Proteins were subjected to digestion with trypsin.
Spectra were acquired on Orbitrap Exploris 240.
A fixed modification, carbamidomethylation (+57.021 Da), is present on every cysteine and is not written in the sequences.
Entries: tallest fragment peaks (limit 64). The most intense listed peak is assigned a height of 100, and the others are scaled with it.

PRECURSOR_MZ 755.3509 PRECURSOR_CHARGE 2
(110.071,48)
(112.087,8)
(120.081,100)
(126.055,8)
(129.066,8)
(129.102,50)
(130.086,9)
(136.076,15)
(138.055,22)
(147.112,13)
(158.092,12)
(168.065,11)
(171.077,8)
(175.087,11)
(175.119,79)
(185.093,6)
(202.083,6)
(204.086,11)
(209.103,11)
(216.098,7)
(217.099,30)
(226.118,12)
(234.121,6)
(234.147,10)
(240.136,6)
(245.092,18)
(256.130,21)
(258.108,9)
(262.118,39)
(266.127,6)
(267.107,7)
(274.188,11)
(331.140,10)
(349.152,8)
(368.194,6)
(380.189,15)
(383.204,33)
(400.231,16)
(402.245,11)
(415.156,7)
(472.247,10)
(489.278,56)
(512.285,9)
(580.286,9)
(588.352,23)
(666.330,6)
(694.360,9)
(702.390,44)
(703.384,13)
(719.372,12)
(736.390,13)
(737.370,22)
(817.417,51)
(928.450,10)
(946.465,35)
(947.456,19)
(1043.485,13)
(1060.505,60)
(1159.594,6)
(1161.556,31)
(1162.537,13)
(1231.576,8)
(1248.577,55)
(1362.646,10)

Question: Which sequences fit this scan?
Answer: {"FNSTNEDNVSQVR": "99%"}

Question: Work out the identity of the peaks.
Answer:
immonium R-NH3	112.087
immonium F	120.081
y1-NH3	158.092
y1	175.119
internal NS	202.083
internal TN	216.098
a2	234.121
b2-NH3	245.092
b2	262.118
y2	274.188
b3-H2O	331.140
b3	349.152
y3	402.245
y4-NH3	472.247
y4	489.278
y5	588.352
y6	702.390
y7	817.417
y8-H2O	928.450
y8	946.465
y9-NH3	1043.485
y9	1060.505
y10	1161.556
y11-NH3	1231.576
y11	1248.577
y12	1362.646

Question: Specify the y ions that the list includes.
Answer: y1, y2, y3, y4, y5, y6, y7, y8, y9, y10, y11 and y12.

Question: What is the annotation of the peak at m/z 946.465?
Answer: The peak at m/z 946.465 is the ion y8, which here means the last 8 residues (EDNVSQVR), charge 1+.

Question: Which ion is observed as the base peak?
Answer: The m/z 120.081 peak is immonium F, meaning the immonium ion of phenylalanine.